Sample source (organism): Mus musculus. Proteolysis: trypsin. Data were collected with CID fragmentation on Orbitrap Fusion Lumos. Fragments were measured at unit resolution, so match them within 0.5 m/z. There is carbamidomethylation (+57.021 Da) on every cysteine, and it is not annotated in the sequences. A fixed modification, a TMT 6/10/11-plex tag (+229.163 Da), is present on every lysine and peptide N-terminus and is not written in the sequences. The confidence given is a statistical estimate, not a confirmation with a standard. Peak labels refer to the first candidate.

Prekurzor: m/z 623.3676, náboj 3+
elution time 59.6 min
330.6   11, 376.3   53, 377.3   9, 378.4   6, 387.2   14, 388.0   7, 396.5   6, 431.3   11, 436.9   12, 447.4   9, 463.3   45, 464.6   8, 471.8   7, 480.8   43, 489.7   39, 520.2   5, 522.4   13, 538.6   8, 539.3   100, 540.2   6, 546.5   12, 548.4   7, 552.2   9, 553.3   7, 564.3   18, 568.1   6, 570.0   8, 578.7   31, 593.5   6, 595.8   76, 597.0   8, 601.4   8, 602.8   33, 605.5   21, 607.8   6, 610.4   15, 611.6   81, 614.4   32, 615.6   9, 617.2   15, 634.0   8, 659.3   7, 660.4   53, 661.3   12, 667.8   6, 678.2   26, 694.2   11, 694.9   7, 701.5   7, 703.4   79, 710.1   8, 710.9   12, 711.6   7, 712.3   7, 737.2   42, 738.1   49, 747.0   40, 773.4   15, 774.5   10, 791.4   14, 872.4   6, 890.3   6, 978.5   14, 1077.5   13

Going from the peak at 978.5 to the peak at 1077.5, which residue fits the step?
A gap of 99.0 fits valine (V), residue mass 99.1.

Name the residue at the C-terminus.
K, that is, lysine.

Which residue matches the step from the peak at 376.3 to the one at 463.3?
Delta = 87.0; match: serine (S) (residue mass 87.0).

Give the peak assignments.
376.3 = y1, 463.3 = y2, 564.3 = y3, 791.4 = y5, 538.6 = y8^2+, 602.8 = y9^2+, 978.5 = b7, 489.7 = b7^2+, 1077.5 = b8, 595.8 = b9^2+, 703.4 = b11^2+, 747.0 = b12^2+, 660.4 = y4-H2O, 773.4 = y5-H2O, 436.9 = y6-H2O^2+, 431.3 = b6-H2O^2+, 480.8 = b7-H2O^2+, 738.1 = b12-H2O^2+, 377.3 = y1 isotope

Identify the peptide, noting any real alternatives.
1. ASIYQSVVINTSK (99%)

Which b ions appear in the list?
b7, b8, b9, b11 and b12.

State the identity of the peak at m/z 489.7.
For m/z 489.7, the assignment is b7^2+: the first 7 residues (ASIYQSV), charge 2+.

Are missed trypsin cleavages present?
Zero missed sites.